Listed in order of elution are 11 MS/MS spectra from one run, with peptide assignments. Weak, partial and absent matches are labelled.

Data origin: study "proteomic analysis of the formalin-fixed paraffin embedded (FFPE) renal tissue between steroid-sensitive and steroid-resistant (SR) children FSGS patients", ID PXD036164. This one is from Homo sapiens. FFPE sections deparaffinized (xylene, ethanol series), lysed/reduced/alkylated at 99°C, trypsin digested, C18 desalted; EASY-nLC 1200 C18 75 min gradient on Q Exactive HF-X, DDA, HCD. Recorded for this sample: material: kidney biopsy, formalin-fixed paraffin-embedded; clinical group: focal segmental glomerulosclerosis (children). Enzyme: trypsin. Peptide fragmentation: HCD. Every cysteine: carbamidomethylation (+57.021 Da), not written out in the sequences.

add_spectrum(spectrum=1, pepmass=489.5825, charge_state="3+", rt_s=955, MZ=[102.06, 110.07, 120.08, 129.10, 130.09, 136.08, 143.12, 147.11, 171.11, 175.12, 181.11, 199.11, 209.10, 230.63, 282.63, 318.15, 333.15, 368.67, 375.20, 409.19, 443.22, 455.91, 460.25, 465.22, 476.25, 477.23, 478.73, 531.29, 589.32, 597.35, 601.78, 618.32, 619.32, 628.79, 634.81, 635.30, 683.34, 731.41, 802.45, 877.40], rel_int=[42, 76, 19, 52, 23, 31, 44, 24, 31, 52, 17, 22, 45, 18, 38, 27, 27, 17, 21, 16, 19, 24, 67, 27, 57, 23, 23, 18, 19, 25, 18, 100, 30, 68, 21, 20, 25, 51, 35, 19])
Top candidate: TPEEAHALSAPTSR
Conf.: 0.99
Identified fragments:
102.06	Imm-E
110.07	Imm-H
171.11	a2
175.12	y1
181.11	int. AH-CO
199.11	b2
209.10	int. AH
230.63	y4++
333.15	b6++
368.67	b7++
443.22	y4-NH3
460.25	y4
531.29	y5
618.32	y6
634.81	y12++
683.34	y13++
731.41	y7
802.45	y8

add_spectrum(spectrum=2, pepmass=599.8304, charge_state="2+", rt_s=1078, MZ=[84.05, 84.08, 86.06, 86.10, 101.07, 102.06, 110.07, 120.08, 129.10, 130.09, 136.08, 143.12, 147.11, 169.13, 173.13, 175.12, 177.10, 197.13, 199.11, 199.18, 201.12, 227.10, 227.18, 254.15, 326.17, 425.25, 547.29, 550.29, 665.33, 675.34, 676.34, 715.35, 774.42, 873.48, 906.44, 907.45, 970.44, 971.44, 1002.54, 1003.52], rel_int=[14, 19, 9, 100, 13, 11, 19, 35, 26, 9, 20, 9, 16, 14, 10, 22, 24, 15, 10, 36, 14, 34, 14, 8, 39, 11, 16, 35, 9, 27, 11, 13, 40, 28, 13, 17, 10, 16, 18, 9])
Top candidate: VPEVVQTSSPR
Conf.: 0.99
Identified fragments:
84.05	Imm-E-H2O
101.07	Imm-Q
102.06	Imm-E
169.13	a2
175.12	y1
197.13	b2
326.17	b3
547.29	y5
550.29	y10++
675.34	y6
774.42	y7
873.48	y8
1002.54	y9

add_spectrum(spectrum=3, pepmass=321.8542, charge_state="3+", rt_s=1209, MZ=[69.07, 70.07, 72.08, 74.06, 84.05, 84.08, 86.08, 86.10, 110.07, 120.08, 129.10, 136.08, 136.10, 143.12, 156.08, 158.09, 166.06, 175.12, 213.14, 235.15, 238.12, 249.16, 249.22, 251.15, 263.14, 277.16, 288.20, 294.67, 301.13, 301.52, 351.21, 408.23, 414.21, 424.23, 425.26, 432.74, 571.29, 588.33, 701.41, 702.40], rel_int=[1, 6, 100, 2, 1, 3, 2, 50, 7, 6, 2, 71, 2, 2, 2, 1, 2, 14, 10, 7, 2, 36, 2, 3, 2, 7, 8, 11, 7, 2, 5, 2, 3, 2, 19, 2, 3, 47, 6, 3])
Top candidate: VYIYHLR
Conf.: 0.99
Identified fragments:
72.08	Imm-V
86.10	Imm-L/I
110.07	Imm-H
136.08	Imm-Y
158.09	y1-NH3
175.12	y1
213.14	y3++
235.15	a2
249.16	int. YI-CO
251.15	int. HL
263.14	b2
277.16	int. YI
288.20	y2
294.67	y4++
301.13	int. YH
351.21	y5++
408.23	y3-NH3
414.21	int. IYH
424.23	y6-NH3++
425.26	y3
432.74	y6++
571.29	y4-NH3
588.33	y4
701.41	y5

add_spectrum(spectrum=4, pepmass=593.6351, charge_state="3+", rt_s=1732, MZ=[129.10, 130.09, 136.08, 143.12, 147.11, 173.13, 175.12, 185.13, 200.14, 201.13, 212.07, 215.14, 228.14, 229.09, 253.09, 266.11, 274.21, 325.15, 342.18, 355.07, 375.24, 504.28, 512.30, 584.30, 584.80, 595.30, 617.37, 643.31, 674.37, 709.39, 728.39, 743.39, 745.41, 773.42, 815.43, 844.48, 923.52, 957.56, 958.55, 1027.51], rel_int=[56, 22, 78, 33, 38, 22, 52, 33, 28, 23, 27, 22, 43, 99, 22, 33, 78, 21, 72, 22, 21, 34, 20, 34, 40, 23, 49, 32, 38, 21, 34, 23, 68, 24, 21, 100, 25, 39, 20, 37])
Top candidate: ISM(ox)AAYVSGELEHVTR
Conf.: 0.90
Identified fragments:
136.08	Imm-Y
173.13	a2
175.12	y1
201.13	b2
375.24	y3
512.30	y4
1027.51	y9

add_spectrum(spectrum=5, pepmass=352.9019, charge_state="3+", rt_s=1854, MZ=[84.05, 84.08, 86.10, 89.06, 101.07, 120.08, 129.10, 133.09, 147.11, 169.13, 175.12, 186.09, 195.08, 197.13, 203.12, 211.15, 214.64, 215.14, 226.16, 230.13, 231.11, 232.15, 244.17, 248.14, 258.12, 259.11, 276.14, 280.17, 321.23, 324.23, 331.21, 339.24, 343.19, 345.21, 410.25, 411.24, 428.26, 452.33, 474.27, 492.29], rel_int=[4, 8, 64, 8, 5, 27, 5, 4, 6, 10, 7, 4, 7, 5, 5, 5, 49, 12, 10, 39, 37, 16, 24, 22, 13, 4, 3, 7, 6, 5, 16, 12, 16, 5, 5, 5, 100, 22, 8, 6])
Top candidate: KPLIIFTPK
Conf.: 0.99
Identified fragments:
84.08	Imm-K-NH3
86.10	Imm-L/I
120.08	Imm-F
129.10	y1-H2O
147.11	y1
226.16	b2
244.17	y2
321.23	b3-H2O
324.23	int. PLI
339.24	b3
345.21	y3
452.33	b4
474.27	y4-H2O
492.29	y4

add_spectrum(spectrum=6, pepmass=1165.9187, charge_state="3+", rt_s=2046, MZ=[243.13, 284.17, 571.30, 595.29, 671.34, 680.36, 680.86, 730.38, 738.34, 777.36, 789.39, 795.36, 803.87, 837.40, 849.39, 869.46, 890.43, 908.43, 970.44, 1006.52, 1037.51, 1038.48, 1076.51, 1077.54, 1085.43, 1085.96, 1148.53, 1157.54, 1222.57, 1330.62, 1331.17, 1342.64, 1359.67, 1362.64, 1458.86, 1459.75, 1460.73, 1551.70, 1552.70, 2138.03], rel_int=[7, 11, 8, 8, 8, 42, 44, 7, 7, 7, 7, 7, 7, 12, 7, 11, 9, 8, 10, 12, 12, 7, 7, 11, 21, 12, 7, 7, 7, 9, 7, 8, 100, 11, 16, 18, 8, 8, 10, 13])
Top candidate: IEPSSSHVAEGQTLDLNCVVPGQAHAQVTWHK
Conf.: 0.90
Identified fragments:
243.13	b2
284.17	y2
571.30	y4
671.34	y12-H2O++
680.36	y12++
680.86	y12++ 13C
738.34	b7
837.40	b8
869.46	y7
890.43	b9-H2O
1006.52	y8
1037.51	b10
1076.51	b11-H2O
1222.57	b12
1342.64	y12-NH3
1359.67	y12
1551.70	b15
1552.70	b15 13C

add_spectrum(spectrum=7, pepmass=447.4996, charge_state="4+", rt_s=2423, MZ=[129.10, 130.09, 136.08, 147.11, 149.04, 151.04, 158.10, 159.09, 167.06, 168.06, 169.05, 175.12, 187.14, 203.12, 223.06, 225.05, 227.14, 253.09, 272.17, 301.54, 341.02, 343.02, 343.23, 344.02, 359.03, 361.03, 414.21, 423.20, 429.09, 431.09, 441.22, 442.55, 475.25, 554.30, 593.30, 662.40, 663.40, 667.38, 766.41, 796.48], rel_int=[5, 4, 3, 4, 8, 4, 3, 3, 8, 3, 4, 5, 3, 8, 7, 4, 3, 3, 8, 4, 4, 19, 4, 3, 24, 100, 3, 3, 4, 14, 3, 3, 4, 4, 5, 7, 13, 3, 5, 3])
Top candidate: DHGLLIYHIPQVEPR
Conf.: 0.90
Identified fragments:
136.08	Imm-Y
175.12	y1
253.09	b2
272.17	y2
423.20	b4
475.25	b8++

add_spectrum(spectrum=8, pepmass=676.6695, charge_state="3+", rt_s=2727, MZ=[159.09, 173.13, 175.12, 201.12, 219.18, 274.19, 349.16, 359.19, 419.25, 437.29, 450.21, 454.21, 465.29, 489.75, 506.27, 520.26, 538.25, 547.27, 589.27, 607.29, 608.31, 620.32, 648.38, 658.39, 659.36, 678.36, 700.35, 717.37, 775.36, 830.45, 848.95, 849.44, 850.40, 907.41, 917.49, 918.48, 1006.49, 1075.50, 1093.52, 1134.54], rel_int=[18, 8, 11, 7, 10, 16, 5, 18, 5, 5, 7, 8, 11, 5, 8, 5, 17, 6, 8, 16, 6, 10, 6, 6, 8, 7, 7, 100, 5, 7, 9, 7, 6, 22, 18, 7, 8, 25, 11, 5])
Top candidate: LTFIDMEGSGFGGDLEALR
Conf.: 0.60
Identified fragments:
175.12	y1
830.45	y8
850.40	b7
907.41	b8

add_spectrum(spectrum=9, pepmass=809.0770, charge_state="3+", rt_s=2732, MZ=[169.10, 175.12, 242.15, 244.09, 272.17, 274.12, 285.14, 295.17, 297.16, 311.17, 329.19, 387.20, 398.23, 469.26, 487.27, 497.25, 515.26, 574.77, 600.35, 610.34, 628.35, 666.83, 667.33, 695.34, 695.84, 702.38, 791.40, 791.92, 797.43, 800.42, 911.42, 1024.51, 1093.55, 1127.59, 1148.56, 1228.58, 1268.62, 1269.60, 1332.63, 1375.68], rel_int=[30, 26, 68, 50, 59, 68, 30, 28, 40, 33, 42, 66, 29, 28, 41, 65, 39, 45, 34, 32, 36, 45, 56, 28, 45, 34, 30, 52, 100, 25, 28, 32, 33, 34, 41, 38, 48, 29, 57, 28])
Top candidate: FHILSQAPAQPSPDM(ox)FQLEPR
Conf.: 0.90
Identified fragments:
175.12	y1
272.17	y2
285.14	b2
311.17	int. LSQ-H2O
329.19	int. LSQ
398.23	b3
574.77	y9++
666.83	y11++
667.33	y11++ 13C
797.43	b7
1148.56	y9
1332.63	y11

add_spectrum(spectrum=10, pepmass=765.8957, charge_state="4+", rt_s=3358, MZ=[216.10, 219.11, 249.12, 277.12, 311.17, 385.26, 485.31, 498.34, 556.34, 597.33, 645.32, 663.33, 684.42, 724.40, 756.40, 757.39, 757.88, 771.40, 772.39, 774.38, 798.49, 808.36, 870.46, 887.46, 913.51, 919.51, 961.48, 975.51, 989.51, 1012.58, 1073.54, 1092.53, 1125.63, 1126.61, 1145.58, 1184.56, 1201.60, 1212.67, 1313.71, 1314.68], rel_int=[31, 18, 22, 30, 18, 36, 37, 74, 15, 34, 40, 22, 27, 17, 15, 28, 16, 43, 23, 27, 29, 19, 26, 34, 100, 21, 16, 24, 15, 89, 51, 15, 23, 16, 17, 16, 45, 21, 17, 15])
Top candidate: IGPFEVENALNEHPSVAESAVVSSPDPIR
Conf.: 0.60
Identified fragments:
385.26	y3
597.33	y5
757.39	y15++
771.40	y7
772.39	b7
774.38	b14++
870.46	y8
1145.58	b22++

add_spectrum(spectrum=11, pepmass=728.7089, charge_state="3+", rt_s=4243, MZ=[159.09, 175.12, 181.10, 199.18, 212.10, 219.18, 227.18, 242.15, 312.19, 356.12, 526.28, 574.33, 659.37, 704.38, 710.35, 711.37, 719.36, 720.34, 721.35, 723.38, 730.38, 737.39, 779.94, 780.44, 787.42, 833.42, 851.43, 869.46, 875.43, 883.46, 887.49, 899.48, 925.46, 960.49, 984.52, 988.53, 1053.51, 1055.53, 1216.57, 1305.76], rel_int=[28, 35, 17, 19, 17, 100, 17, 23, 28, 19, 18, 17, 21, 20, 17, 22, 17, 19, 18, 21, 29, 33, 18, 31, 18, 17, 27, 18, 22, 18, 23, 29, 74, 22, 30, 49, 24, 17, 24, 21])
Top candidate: SNGWILPTVYQGMYNAITR
Conf.: 0.90
Identified fragments:
159.09	Imm-W
175.12	y1
312.19	int. LPT
574.33	y5
737.39	y6
851.43	b8-H2O
869.46	b8
925.46	y8
1053.51	y9
1216.57	y10